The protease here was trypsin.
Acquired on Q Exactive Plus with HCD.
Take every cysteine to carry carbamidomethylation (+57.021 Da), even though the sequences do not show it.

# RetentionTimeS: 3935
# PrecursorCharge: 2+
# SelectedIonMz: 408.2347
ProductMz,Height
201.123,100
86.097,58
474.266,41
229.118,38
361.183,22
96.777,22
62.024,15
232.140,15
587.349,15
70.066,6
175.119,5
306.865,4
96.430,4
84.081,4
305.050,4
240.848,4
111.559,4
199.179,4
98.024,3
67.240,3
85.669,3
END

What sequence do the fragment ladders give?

For the precursor at m/z 408.2347 in charge state 2+, the neutral mass is 814.455 Da.

y series, C-terminal end first, starting from the mass of water plus a proton (19.018):
y1 175.119: +156.101 = R
y2 232.140: +57.021 = G
y3 361.183: +129.043 = E
y4 474.266: +113.083 = L/I
y5 587.349: +113.083 = L/I
Delta (MH+ - last y): 228.11 = a mass that would fit D + L/I, or E + V, or M + P

What the steps support is {228.11}LLEGR; they leave the rest open. Mass does not tell L from I, so L stands for either.

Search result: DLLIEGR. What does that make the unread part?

228.11: DL, 228.111 by calculation
Total: 814.455 Da calculated, 814.455 Da from the precursor.

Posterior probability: 99%
Interpreted peaks:
ion	m/z
imm(L/I)	86.097
y1	175.119
a2	201.123
b2	229.118
y2	232.140
y3	361.183
y4	474.266
y5	587.349